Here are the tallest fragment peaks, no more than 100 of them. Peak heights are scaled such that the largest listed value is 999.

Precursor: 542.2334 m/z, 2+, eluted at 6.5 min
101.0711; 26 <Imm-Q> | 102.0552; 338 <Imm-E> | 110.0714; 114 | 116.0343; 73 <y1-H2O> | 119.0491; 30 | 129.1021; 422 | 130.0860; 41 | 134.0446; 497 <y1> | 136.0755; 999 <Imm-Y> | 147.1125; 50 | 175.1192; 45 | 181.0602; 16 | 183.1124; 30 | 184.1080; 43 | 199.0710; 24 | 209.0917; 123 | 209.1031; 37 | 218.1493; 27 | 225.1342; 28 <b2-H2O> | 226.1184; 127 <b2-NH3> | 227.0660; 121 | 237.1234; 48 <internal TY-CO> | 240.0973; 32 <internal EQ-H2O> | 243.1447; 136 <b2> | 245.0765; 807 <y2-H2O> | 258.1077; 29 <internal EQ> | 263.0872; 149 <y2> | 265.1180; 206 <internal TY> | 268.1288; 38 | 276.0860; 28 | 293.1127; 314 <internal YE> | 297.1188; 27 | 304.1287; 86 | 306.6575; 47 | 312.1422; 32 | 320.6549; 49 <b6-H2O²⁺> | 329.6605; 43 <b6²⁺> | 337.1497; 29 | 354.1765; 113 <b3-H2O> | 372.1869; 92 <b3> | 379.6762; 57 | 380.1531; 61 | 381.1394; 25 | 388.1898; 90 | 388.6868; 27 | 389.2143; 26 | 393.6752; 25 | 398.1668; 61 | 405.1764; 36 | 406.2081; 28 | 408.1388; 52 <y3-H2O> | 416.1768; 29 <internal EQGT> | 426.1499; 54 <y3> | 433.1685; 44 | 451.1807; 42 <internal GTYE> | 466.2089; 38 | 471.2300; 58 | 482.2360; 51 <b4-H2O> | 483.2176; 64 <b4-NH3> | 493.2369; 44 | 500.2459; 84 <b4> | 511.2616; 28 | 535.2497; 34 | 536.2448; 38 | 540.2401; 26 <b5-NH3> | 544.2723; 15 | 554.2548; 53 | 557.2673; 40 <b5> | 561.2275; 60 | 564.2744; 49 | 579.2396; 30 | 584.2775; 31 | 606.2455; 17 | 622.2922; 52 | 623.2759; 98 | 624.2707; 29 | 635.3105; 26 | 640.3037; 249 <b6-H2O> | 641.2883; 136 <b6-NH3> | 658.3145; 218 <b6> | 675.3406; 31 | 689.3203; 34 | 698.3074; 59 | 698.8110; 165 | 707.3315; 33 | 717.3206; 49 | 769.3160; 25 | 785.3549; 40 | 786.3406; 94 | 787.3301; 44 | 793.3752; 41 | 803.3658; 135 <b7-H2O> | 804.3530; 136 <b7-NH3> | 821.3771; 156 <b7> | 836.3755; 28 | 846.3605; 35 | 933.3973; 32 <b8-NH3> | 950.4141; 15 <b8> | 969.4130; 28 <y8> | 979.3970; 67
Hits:
1. NKEQGTYED	0.99
Elemental formula: C44H66N12O20
Error: +0.6 ppm
Share of listed intensity explained: 63%
Cleavages seen: 8 of 8
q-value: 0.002
From protein: Myosin light chain 4 (MYL4, P12829)
Location: 126-134
Species: Homo sapiens
Precursor neutral mass: 1082.452 Da
Peptide ends: one end was not made by the enzyme

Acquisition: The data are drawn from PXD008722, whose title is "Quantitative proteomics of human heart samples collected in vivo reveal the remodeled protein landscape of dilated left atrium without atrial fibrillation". Organism(s): Homo sapiens. Deep label-free proteomics of cardiac biopsies taken during mitral valve surgery from patients with mitral valve regurgitation and dilated left atrium but no atrial fibrillation, comparing right atrium, left atrium and left ventricle. These runs cover only right atrial biopsies from three individuals, each pre-fractionated into 12 high-pH fractions. Sample conditions: material: right atrium biopsy; clinical group: mitral valve regurgitation; fraction: 2. The proteins were cleaved with trypsin. Spectra from Q Exactive, fragmentation method HCD.